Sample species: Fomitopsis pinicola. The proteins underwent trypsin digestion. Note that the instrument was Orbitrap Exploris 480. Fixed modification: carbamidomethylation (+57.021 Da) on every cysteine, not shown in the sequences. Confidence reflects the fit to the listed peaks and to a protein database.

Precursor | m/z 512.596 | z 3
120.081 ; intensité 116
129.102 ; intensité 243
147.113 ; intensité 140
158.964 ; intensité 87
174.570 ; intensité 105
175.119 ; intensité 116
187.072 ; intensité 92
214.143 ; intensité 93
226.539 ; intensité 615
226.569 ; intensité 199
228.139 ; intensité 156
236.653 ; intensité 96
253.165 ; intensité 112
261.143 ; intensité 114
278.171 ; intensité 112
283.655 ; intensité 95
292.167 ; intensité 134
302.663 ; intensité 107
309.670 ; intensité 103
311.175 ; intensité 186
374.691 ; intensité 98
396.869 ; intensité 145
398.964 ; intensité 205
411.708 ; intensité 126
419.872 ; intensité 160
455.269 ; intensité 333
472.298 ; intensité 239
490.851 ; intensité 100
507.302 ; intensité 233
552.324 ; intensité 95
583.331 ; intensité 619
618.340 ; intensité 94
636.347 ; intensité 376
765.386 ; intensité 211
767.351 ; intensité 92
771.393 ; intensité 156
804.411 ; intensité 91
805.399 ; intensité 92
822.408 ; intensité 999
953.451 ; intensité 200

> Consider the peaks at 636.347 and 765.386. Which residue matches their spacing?
The gap amounts to 129.039; the matching residue is glutamate (E) at residue mass 129.043.

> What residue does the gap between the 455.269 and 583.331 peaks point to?
The gap equals 128.062 and corresponds to glutamine (Q), which has a residue mass of 128.059.

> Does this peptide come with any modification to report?
No modifications to list.

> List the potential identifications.
1. LRGQQMGEEFRGK: 99%

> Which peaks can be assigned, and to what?
  822.408 y7
  583.331 b5
  636.347 y5
  455.269 b4
  129.102 y1-H2O
  507.302 y4
  765.386 y6
  953.451 y8
  771.393 b7
  228.139 b4++
  147.113 y1
  292.167 b5++
  411.708 y7++
  120.081 imm F
  253.165 b2-NH3
  309.670 y5-H2O++
  283.655 b5-NH3++
  618.340 y5-H2O
  187.072 int GE

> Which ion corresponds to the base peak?
You are looking at y7 at m/z 822.408, which corresponds to the last 7 residues (GEEFRGK), charge 1+.

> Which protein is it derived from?
beta-glucosidase (DAEQUDRAFT_766837, A0A165P821, Daedalea quercina), residues 332 to 344 (other genes whose proteins hold it: 1).

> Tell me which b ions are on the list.
b4, b5 and b7.

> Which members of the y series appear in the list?
y1, y4, y5, y6, y7 and y8.